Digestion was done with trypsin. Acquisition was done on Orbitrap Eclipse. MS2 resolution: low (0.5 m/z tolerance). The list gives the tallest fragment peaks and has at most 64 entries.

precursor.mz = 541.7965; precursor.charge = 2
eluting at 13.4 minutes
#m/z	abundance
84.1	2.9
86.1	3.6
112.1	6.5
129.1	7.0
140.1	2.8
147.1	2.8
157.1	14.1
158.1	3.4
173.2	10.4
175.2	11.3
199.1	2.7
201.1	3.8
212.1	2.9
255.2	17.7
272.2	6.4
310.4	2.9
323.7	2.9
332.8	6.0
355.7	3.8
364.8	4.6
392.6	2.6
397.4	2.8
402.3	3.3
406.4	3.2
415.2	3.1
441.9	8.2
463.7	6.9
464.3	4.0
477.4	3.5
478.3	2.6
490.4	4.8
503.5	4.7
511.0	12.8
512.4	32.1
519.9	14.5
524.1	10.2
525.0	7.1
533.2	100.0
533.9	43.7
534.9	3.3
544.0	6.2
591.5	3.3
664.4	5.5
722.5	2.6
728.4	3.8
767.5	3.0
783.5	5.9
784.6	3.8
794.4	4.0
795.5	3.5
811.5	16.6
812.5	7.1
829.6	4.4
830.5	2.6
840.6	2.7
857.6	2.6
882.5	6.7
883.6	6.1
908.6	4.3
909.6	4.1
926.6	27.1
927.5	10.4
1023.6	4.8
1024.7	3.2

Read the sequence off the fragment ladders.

Neutral mass 1081.578 Da (precursor m/z 541.7965, 2+).

With water plus a proton (19.018) as the starting point, the y ladder from the C-terminus reads:
y1 175.2: +156.2 = R
y2 272.2: +97.0 = P
y4 490.4: +218.2 = a gap consistent with A + F, or A + M(+15.99), or M + S
y5 591.5: +101.1 = T
y6 728.4: +136.9 = H
y7 829.6: +101.2 = T
y8 926.6: +97.0 = P
From the last y ion to the intact peptide (MH+): 156.0 = R

b ions, from the N-terminus, starting at a proton (1.007):
b? 664.4: +663.4 = a stretch that the mass alone does not identify
b? 811.5: +147.1 = F
Spacing between the final b ion and MH+ minus water: 253.1 = a gap consistent with P + R

The complement of y 490.4 lies 71.2 from b 664.4: A

Peptide matched to the spectrum: RPTHTAFPR, computed mass 1081.578 Da.

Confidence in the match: 0.99
Explained peaks: 175.2 -> y1; 272.2 -> y2; 490.4 -> y4; 591.5 -> y5; 728.4 -> y6; 829.6 -> y7; 926.6 -> y8; 664.4 -> b6; 811.5 -> b7; 157.1 -> y1-H2O; 255.2 -> y2-NH3; 402.3 -> y3-NH3; 794.4 -> b7-NH3; 129.1 -> a1; 533.2 -> p-H2O(2+); 830.5 -> y7+i; 927.5 -> y8+i